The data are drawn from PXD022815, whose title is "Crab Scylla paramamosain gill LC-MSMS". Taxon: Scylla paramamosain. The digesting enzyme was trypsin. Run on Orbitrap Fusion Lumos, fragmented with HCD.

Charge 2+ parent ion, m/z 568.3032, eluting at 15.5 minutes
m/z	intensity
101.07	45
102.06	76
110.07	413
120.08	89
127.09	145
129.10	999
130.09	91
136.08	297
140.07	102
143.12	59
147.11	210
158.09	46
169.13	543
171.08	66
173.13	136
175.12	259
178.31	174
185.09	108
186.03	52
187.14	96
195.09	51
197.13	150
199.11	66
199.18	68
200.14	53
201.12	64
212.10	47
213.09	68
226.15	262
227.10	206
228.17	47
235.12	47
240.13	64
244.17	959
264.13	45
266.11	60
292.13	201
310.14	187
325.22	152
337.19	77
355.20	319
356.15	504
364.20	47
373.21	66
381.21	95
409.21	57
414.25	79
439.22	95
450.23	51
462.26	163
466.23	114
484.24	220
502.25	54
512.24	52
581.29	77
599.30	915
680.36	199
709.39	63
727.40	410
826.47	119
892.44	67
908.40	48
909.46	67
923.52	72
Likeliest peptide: (-17.03)-QTPVKPEEPK
Confidence in the match: firm, 99%
Alternatives: nothing close
Calculated monoisotopic mass: 1134.5921 Da | Precursor mass error: -0.2 ppm | Backbone bonds with an ion: 8 of 9 | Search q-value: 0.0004 | Organism: Scylla paramamosain | Measured neutral mass: 1134.592 Da | Residues whose order the peaks leave open: Q1-T2
Assignments: [(129.10, "y1-H2O"), (244.17, "y2"), (599.30, "y5"), (169.13, "internal PV-CO"), (356.15, "internal PEE"), (727.40, "y6"), (355.20, "y3-H2O"), (226.15, "y2-H2O"), (484.24, "y4-H2O"), (147.11, "y1"), (227.10, "internal PE"), (292.13, "b3-H2O"), (680.36, "internal PVKPEE"), (310.14, "b3"), (462.26, "y8++"), (325.22, "internal PVK"), (197.13, "internal PV"), (826.47, "y7"), (185.09, "a2"), (381.21, "a4"), (130.09, "y1-NH3"), (581.29, "y5-H2O"), (102.06, "imm. E"), (923.52, "y8"), (213.09, "b2"), (892.44, "b8"), (373.21, "y3"), (199.11, "internal TP"), (709.39, "y6-H2O"), (409.21, "b4"), (502.25, "y4"), (364.20, "y6++"), (228.17, "internal VK"), (101.07, "imm. Q")]